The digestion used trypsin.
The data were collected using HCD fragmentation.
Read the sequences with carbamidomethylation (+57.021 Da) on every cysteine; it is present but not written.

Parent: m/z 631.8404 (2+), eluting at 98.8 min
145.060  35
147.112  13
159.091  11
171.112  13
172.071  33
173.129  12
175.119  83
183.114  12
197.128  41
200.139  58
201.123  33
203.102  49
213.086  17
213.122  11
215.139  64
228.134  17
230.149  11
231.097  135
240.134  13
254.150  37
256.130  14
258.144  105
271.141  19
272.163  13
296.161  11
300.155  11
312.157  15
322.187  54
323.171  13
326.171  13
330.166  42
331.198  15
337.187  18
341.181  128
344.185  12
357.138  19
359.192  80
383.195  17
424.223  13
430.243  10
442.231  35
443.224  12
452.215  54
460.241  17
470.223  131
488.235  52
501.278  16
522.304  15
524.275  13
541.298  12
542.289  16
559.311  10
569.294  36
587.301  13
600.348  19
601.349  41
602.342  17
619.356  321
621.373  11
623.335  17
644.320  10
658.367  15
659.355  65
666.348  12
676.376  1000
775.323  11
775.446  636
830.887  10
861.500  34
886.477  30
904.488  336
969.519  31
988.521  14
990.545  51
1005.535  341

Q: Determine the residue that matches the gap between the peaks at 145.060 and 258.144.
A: The residue matching the gap of 113.084 is leucine or isoleucine (L/I), residue mass 113.084.

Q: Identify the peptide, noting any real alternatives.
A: SGLTEVGPTVFR, 99%

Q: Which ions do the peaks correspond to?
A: b2+ at 145.060; GL internal at 171.112; TV-CO internal at 173.129; y1+ at 175.119; TV-H2O internal at 183.114; LT-H2O internal at 197.128; TV internal at 201.123; TE-CO internal at 203.102; TE-H2O internal at 213.086; LT internal at 215.139; a3+ at 230.149; TE internal at 231.097; b3-H2O+ at 240.134; VGP internal at 254.150; GPT internal at 256.130; b3+ at 258.144; TEV-H2O internal at 312.157; y2+ at 322.187; TEV internal at 330.166; a4+ at 331.198; b4-H2O+ at 341.181; b4+ at 359.192; EVGP internal at 383.195; a5+ at 460.241; b5-H2O+ at 470.223; b5+ at 488.235; y4+ at 522.304; a6+ at 559.311; b6-H2O+ at 569.294; b6+ at 587.301; y5-H2O+ at 601.349; y5+ at 619.356; b7+ at 644.320; y6-H2O+ at 658.367; y6-NH3+ at 659.355; y6+ at 676.376; y7+ at 775.446; y8-H2O+ at 886.477; y8+ at 904.488; y9+ at 1005.535
Looks chimeric with: NGVEFIVATPGR [z=2] - b2+ at 172.071; b3+ at 271.141; y4+ at 430.243; y5+ at 501.278; y6+ at 600.348